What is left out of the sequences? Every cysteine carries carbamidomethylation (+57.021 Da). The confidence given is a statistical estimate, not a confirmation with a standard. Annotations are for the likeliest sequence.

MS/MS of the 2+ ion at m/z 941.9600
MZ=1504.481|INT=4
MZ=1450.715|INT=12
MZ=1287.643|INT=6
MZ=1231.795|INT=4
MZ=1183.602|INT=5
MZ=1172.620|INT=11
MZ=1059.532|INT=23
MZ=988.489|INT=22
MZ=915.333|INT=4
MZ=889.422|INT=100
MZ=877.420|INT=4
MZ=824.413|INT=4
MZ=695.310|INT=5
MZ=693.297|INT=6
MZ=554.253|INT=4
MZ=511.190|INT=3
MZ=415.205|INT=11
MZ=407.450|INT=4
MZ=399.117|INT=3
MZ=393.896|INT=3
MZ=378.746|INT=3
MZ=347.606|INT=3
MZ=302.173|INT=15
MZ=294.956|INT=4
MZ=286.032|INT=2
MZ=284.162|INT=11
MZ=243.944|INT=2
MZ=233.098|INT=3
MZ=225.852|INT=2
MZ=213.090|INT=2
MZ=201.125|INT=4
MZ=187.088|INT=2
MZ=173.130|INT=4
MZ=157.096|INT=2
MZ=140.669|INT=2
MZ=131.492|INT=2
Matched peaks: y4 554.25, y7 889.42, y8 988.49, y9 1059.53, y10 1172.62, y11 1287.64, y12 1450.72, b2 201.13, b3 302.17, b3-H2O 284.16, b4-H2O 415.21, b6-H2O 693.30, b8-H2O 877.42, a2 173.13, TM internal 233.10, TMYD internal 511.19
Peptide call: SLTMYDLAVPHTSYER (confidence 99%)
PTMs: none
Precursor mass error: +6.6 ppm
Matched intensity: 80%
Bond coverage: 9 of 15
Source protein: THO complex subunit 2 (THOC2, Q8NI27)
Species: Homo sapiens
Measured neutral mass: 1881.905 Da
Residues whose order the peaks leave open: S1-L2, P10-T12, S13-R16

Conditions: Taxon: Homo sapiens. MS2 fragmentation method: HCD.